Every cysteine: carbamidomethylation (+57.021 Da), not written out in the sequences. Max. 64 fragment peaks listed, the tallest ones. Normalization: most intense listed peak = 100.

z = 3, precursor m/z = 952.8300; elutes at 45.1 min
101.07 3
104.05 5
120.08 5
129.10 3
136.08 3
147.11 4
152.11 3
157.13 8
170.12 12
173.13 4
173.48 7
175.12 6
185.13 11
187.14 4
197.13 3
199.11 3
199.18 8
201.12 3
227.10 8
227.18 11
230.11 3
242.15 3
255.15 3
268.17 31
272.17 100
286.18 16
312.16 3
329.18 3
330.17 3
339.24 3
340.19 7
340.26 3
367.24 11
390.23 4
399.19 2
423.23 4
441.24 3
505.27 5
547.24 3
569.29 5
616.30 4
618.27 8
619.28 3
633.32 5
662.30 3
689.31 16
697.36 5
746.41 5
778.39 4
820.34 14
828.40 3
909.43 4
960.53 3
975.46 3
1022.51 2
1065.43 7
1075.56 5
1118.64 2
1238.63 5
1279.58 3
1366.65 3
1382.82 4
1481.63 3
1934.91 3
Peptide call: LILPVGPAGGNQMLEQYDK[hydroxyisobutyryl]LQDGSVK, 40%
Neutral mass: 2855.468 Da
Ion assignments:
mz,ion
101.07,Imm-Q
104.05,Imm-M
129.10,y_1-H2O+
136.08,Imm-Y
147.11,y_1+
199.18,a_2+
227.18,b_2+
340.26,b_3+
390.23,y_4+
505.27,y_5+
616.30,y_6-NH3+
633.32,y_6+
746.41,y_7+
960.53,y_8+
1075.56,y_9+
1238.63,y_10+

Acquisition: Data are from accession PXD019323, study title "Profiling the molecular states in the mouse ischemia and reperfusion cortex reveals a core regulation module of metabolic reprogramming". Material from Mus musculus was analysed. Protein digestion was performed with trypsin. Instrument: Q Exactive Plus (fragmentation by HCD).